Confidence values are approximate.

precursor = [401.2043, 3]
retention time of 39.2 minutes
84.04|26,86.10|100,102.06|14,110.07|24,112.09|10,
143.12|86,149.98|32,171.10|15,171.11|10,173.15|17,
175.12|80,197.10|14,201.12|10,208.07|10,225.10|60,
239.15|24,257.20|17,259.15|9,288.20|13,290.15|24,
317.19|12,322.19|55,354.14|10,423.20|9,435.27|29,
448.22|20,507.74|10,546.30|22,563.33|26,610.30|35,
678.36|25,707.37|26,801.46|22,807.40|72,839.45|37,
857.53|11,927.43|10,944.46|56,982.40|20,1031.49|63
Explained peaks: 84.04: immonium E-H2O, 86.10: immonium L/I, 102.06: immonium E, 110.07: immonium H, 112.09: immonium R-NH3, 143.12: a2, 171.11: b2, 175.12: y1, 197.10: int(SH-CO), 225.10: int(SH), 288.20: y2, 354.14: int(SHE), 435.27: y3, 507.74: y8-NH3++, 546.30: y4-NH3, 563.33: y4, 678.36: y5, 807.40: y6, 927.43: y7-NH3, 944.46: y7, 1031.49: y8
ID: AVSHEDQFLR [high, 99%]
Modified residues: none
Formula: C52H80N16O17
Error: +1.9 ppm
Matched intensity: 65%
Bond coverage: 8 of 9
Species: Homo sapiens
Residues the ladder does not order: A1-V2

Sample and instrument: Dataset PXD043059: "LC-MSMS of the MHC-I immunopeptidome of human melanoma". Sample: Homo sapiens. Sample details: extract: MHC class I immunoprecipitated peptides. No enzymatic digestion preceded the measurement of these peptides. Measurements were performed with orbitrap as the instrument.